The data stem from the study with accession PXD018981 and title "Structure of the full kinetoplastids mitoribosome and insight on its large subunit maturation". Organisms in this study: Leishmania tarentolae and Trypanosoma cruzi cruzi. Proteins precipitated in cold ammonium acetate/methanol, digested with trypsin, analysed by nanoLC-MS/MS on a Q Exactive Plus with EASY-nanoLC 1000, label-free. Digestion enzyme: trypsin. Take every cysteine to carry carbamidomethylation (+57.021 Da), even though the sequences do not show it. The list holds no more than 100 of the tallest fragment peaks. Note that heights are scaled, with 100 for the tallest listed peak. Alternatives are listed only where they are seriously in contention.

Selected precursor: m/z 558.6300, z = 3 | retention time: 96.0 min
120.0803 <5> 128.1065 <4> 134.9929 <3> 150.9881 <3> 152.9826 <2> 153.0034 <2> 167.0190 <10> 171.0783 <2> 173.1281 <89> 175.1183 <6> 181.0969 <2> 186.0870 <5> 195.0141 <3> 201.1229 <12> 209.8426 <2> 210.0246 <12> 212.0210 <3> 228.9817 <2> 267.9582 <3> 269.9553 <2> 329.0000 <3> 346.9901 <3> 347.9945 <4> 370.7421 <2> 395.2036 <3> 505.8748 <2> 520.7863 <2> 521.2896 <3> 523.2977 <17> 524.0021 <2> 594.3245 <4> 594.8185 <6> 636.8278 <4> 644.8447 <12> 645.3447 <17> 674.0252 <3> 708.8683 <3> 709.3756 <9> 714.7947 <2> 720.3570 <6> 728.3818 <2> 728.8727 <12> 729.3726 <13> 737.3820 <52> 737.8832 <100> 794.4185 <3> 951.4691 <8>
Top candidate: SLGQTFFRVDKYGR - 99%
Mods: none | Molecular formula: C76H116N22O21 | Calculated monoisotopic mass: 1672.8685 Da | Mass error: -0.2 ppm | Share of listed intensity explained: 56% | Bond coverage: 9 of 13
Fragment assignments: immonium F 120.0803, a(2) 173.1281, y(1) 175.1183, internal GQ 186.0870, b(2) 201.1229, y(3) 395.2036, y(8)(2+) 520.7863, y(8)(2+) M+1 521.2896, y(4) 523.2977, y(9)(2+) 594.3245, y(10)(2+) 644.8447, y(10)(2+) M+1 645.3447, y(11)(2+) 708.8683, y(6)-17 720.3570, y(12)-18(2+) 728.3818, y(12)-17(2+) 728.8727, y(12)-17(2+) M+1 729.3726, y(6) 737.3820